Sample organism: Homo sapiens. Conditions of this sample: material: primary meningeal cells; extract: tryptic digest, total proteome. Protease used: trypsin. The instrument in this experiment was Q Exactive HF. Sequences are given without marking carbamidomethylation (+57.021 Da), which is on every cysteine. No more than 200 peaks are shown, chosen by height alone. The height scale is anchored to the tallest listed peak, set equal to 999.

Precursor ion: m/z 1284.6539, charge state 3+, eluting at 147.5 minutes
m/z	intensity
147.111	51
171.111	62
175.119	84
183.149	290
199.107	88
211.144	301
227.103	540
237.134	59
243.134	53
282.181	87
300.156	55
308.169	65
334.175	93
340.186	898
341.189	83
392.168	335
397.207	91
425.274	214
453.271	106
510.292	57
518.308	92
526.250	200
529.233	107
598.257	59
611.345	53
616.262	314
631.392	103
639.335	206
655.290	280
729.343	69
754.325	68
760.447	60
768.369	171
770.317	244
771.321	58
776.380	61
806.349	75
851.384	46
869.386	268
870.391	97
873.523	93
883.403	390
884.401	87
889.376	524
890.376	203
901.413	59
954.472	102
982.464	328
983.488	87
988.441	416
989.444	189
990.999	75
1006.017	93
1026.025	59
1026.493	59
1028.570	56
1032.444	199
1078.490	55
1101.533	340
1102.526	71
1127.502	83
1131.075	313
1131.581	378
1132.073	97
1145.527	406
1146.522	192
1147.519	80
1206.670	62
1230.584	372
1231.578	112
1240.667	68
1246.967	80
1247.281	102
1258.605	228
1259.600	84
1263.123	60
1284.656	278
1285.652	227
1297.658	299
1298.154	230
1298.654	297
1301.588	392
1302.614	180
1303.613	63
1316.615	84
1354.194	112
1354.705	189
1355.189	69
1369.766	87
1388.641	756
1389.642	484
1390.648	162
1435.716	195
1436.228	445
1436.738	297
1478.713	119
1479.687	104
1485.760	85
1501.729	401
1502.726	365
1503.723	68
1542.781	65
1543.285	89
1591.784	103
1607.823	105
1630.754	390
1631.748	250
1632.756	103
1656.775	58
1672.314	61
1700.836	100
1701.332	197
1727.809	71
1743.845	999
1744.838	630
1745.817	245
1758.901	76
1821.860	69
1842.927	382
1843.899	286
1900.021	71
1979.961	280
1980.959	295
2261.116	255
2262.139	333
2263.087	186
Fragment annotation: 175.119 = y1 +R, 392.168 = y3 +GC, 529.233 = y4 +H, 616.262 = y5 +S, 729.343 = y6 +L, 889.376 = y7 +C, 988.441 = y8 +V, 1101.533 = y9 +L, 1230.584 = y10 +E, 1301.588 = y11 +A, 1388.641 = y12 +S, 1501.729 = y13 +L, 1630.754 = y14 +E, 1743.845 = y15 +L, 1842.927 = y16 +V, 1979.961 = y17 +H, 1026.025 = y18++ +A, 2261.116 = y20 +PL, 1131.075 = y20++, 1297.658 = y23++ +GYL, 1354.194 = y24++ +I, 1435.716 = y25++ +Y, 1542.781 = y27++ +DV, 211.144 = b2 +IP, 340.186 = b3 +E, 453.271 = b4 +L, 510.292 = b5 +G, 639.335 = b6 +E, 768.369 = b7 +E, 883.403 = b8 +D, 982.464 = b9 +V, 1145.527 = b10 +Y, 1258.605 = b11 +I, 1478.713 = b13 +GY, 1591.784 = b14 +L, 598.257 = y5-H2O, 1127.502 = b10-H2O, 183.149 = a2, 425.274 = a4, 954.472 = a9, 171.111 = internal LG, 199.107 = internal PE-CO, 227.103 = internal PE, 237.134 = internal HV, 243.134 = internal EL, 282.181 = internal PLA, 300.156 = internal ELG, 308.169 = internal AHV, 334.175 = internal YIG, 397.207 = internal PELG, 518.308 = internal PLAHV, 526.250 = internal PELGE, 631.392 = internal PLAHVL, 655.290 = internal PELGEE, 341.189 = b3 isotope, 884.401 = b8 isotope, 890.376 = y7 isotope, 989.444 = y8 isotope, 1131.581 = y20++ isotope, 1132.073 = y20++ 2nd isotope, 1146.522 = b10 isotope, 1147.519 = b10 2nd isotope, 1231.578 = y10 isotope, 1259.600 = b11 isotope, 1298.154 = y23++ isotope, 1298.654 = y23++ 2nd isotope, 1354.705 = y24++ isotope, 1389.642 = y12 isotope, 1390.648 = y12 2nd isotope, 1436.228 = y25++ isotope, 1436.738 = y25++ 2nd isotope, 1502.726 = y13 isotope, 1503.723 = y13 2nd isotope, 1543.285 = y27++ isotope, 1631.748 = y14 isotope, 1632.756 = y14 2nd isotope, 1744.838 = y15 isotope, 1980.959 = y17 isotope
Possible peptides: {"IPELGEEDVYIGYLPLAHVLELSAELVCLSHGCR": "very strong"}
Modified residues: only the fixed ones
Theoretical neutral mass: 3850.9274 Da
Precursor mass error: +3.2 ppm
Backbone bonds with an ion: 29 of 33
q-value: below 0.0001
Taxon: Homo sapiens
Observed mass: 3850.940 Da
Stretches of unproven order: I1-P2, G12-Y13, P15-L16, G32-C33